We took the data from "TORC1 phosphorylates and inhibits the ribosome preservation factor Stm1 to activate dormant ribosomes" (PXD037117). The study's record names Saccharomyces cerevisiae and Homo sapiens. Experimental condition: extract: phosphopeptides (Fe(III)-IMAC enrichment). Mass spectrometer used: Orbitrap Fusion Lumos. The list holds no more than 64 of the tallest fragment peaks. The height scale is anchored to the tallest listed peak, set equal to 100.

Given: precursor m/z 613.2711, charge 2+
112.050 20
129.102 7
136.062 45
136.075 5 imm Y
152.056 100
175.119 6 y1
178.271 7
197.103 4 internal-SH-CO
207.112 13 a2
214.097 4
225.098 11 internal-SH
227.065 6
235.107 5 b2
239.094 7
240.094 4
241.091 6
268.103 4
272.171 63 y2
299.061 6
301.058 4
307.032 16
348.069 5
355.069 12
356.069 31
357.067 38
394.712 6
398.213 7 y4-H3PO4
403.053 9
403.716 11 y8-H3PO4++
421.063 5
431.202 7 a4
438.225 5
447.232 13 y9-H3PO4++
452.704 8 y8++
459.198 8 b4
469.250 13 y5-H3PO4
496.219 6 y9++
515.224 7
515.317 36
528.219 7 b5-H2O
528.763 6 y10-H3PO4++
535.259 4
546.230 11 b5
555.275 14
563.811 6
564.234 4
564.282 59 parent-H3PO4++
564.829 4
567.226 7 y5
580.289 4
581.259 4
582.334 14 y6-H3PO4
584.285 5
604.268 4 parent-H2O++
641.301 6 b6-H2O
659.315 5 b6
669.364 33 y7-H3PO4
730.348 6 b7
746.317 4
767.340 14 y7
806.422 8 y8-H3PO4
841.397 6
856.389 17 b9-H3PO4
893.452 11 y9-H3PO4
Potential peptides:
#1 AYSHSIAGS[Phospho]PR [99%]
Molecular formula: C49H77N16O19P
Intensity explained: 47%
Backbone bonds with an ion: 8 of 10
Stretches of unproven order: A1-Y2, G8-S9